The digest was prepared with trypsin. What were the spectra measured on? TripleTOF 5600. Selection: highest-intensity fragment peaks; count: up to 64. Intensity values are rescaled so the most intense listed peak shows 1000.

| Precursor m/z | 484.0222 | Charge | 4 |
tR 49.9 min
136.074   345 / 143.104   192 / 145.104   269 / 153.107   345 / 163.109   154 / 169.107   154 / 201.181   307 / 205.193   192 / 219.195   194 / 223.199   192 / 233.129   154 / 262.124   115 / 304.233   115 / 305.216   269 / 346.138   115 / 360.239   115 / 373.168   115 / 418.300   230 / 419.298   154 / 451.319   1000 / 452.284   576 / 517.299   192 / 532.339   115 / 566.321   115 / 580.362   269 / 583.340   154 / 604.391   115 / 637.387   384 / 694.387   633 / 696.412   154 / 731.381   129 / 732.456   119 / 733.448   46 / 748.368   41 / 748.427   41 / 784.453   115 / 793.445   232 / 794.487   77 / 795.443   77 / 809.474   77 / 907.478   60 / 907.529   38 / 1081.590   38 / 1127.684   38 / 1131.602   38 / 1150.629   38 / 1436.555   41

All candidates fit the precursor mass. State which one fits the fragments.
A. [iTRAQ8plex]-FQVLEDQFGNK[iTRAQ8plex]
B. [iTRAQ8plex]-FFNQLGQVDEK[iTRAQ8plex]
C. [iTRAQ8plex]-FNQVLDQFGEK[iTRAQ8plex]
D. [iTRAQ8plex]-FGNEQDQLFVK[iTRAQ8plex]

It is C, [iTRAQ8plex]-FNQVLDQFGEK[iTRAQ8plex].

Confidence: confident, 99%
What each peak is:
| m/z | ion |
|---|---|
| 451.319 | y1 |
| 452.284 | b1 |
| 566.321 | b2 |
| 580.362 | y2 |
| 637.387 | y3 |
| 694.387 | b3 |
| 784.453 | y4 |
| 793.445 | b4 |
| 1131.602 | b7-H2O |